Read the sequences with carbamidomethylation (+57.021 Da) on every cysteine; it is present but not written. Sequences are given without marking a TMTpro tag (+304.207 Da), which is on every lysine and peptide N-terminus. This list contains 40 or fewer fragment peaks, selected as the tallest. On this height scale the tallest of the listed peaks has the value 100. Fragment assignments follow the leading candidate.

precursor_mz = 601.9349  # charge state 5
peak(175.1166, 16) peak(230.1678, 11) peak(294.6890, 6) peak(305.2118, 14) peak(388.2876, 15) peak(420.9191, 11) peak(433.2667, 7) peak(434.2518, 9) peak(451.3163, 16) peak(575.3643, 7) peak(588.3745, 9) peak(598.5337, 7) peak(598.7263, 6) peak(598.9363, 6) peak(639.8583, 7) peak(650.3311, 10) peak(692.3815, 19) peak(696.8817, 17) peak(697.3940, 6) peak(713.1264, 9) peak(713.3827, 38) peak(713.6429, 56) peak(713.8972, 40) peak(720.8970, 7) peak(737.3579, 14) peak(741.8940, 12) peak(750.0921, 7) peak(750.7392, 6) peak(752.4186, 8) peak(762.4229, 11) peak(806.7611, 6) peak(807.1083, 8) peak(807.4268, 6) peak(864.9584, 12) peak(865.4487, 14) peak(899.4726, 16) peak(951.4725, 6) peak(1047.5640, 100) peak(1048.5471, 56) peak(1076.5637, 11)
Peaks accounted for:
m/z 294.6890: y2++
m/z 305.2118: tag ion
m/z 434.2518: b1
m/z 451.3163: y1
m/z 575.3643: y4++
m/z 588.3745: y2
m/z 598.5337: precursor-NH3^5
m/z 650.3311: b3
m/z 692.3815: b7++
m/z 737.3579: b4
m/z 762.4229: y7++
m/z 806.7611: b13+++
m/z 807.4268: b9++
m/z 864.9584: b10++
m/z 951.4725: b6
Top hit: ESESVDKVMDQKEHK
Estimated confidence: 99%
Modifications: only the fixed ones
Chemical formula: C105[13C]28H221N25[15N]8O41S
Matched intensity: 24%
Backbone bonds with an ion: 11 of 14

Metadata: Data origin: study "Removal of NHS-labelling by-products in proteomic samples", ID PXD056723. Organisms in this study: Homo sapiens and Bos taurus. The sample: strain: Expi293; material: cell line tryptic peptides; treatment: Tris quench. Proteolysis was carried out with trypsin. Spectra were recorded on Orbitrap Ascend using HCD fragmentation.